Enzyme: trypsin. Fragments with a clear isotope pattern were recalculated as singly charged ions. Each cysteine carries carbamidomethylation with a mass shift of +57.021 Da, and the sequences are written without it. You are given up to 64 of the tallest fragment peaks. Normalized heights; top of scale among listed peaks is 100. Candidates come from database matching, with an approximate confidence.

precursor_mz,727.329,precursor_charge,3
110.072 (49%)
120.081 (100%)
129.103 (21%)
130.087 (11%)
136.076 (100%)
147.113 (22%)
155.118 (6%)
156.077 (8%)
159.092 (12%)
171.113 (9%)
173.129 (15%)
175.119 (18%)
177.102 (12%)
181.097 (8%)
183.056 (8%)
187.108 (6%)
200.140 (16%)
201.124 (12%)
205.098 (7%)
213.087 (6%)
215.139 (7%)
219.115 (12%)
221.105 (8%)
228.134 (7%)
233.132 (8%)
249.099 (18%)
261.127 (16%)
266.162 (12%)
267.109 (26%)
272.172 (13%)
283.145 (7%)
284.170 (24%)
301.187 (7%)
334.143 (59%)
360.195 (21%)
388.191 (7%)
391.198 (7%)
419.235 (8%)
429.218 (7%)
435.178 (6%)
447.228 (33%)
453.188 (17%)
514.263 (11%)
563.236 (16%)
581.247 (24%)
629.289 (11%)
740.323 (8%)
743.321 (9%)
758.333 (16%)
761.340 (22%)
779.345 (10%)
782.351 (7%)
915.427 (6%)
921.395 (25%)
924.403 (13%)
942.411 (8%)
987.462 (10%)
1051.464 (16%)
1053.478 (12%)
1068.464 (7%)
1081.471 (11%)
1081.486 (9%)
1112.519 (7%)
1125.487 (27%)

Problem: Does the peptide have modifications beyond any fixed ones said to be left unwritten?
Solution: None.

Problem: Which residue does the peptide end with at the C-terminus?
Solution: K (lysine).

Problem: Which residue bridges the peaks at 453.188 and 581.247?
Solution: Here the gap is 128.059, a match for glutamine (Q) with its residue mass of 128.059.

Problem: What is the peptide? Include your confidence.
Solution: EHWQPTYLGFYEDTEHK
Certainty: 99%
Other possibilities: none close

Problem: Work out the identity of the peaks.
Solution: 110.072 imm(H) | 120.081 imm(F) | 129.103 y1-H2O | 130.087 y1-NH3 | 136.076 imm(Y) | 147.113 y1 | 159.092 imm(W) | 171.113 internal-LG | 177.102 internal-GF-CO | 205.098 internal-GF | 249.099 b2-H2O | 266.162 y2-H2O | 267.109 b2 | 284.170 y2 | 435.178 b3-H2O | 453.188 b3 | 514.263 y4 | 581.247 b4 | 629.289 y5 | 740.323 y6-H2O | 758.333 y6 | 761.340 b6-H2O | 779.345 b6 | 921.395 y7 | 924.403 b7-H2O | 942.411 b7 | 1068.464 y8 | 1112.519 b9 | 1125.487 y9

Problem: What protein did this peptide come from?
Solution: Rab3 GTPase-activating protein catalytic subunit (LOC118273014, A0A9R0D9T9, Spodoptera frugiperda), residues 167 to 183; number of other genes with the same peptide: 1.

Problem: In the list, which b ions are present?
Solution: b2, b3, b4, b6, b7 and b9.